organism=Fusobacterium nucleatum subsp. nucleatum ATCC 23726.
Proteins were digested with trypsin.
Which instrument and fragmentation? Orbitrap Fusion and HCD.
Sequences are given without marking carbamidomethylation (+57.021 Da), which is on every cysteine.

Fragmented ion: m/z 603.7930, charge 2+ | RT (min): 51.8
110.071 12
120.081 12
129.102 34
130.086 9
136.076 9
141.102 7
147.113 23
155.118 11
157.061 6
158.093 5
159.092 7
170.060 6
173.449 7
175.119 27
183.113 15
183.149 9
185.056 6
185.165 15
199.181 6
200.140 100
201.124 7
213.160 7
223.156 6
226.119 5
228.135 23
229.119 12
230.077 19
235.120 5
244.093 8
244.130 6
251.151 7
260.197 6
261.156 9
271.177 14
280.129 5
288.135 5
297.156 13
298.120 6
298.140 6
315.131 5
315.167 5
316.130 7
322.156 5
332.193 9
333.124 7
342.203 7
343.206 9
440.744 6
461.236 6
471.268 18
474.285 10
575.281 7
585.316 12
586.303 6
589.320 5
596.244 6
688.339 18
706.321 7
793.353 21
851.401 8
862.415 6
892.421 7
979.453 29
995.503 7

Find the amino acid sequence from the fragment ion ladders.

Converting the precursor at m/z 603.7930 (2+) to neutral mass gives 1205.571 Da.

y series, C-terminal residue first, counted from water plus a proton (19.018):
y1 147.113: +128.095 = K
y2 261.156: +114.043 = N
y3 332.193: +71.037 = A
y4 461.236: +129.043 = E
y5 575.281: +114.045 = N
y6 706.321: +131.040 = M
y7 793.353: +87.032 = S
y8 892.421: +99.068 = V
y9 979.453: +87.032 = S
Subtract the last y ion from the whole peptide (MH+): 227.13 = tentatively A + R, or L/I + N, or Q + V, order unknown

b ions read from the N-terminal end; the starting point is a proton (1.007):
b2 228.135: +227.128 = tentatively A + R, or L/I + N, or Q + V, order unknown
b3 315.167: +87.032 = S

Putting the steps together: <227.128>SVSMNEANK. This is not a full sequence.

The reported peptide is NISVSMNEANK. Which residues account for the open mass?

NI accounts for the 227.128 gap (calc. 227.127).
Calculated mass 1205.571 Da; observed 1205.571 Da.

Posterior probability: 99%
Peaks accounted for: 129.102 -> y1-H2O+, 130.086 -> y1-NH3+, 147.113 -> y1+, 200.140 -> a2+, 228.135 -> b2+, 244.130 -> y2-NH3+, 261.156 -> y2+, 297.156 -> b3-H2O+, 298.140 -> b3-NH3+, 315.131 -> internal NEA, 315.167 -> b3+, 332.193 -> y3+, 333.124 -> internal SMN, 461.236 -> y4+, 575.281 -> y5+, 706.321 -> y6+, 793.353 -> y7+, 892.421 -> y8+, 979.453 -> y9+